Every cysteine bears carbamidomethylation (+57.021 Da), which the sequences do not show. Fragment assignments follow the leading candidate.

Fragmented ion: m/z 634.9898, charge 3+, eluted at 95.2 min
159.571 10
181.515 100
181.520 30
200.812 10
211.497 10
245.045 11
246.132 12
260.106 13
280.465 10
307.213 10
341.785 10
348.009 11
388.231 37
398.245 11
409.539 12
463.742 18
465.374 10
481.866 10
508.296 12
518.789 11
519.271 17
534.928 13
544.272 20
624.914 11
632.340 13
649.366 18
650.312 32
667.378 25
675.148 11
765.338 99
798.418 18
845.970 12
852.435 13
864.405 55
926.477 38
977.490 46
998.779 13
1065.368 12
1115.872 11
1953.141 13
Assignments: 388.231 is y4 | 519.271 is y5 +M | 650.312 is y6 +M | 765.338 is y7 +D | 864.405 is y8 +V | 977.490 is y9 +L | 852.435 is y16++ | 667.378 is b7 | 798.418 is b8 +M | 926.477 is b9 +Q | 544.272 is y10-H2O++ | 649.366 is b7-H2O | 260.106 is internal MQ
Proposed peptide: QAPGLTVMQLVDMMAAAR (99%)
Theoretical neutral mass: 1901.9525 Da | Mass error: -2.6 ppm | Cleavages seen: 9 of 17 | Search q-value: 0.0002 | Protein match: EF-hand domain-containing protein (CHLRE_01g018700v5, A0A2K3E5X2) | Position in protein: 169-186 | Organism: Chlamydomonas reinhardtii

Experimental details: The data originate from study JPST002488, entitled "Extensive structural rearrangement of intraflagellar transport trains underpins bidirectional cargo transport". The sample comes from Chlamydomonas reinhardtii. Experimental condition: strain: CC-4422 (dhc1b-3, mt+); genotype: dhc1b-3 temperature-sensitive dynein-2 heavy chain mutant; material: cilia; treatment: 34 °C for 10 hours, in situ DSSO cross-linking; medium: Tris-acetate-phosphate (TAP); extract: DSSO cross-linked peptides, size exclusion chromatography fraction; fraction: SEC C4. Cleavage enzyme: trypsin. Note that the instrument was Orbitrap Eclipse.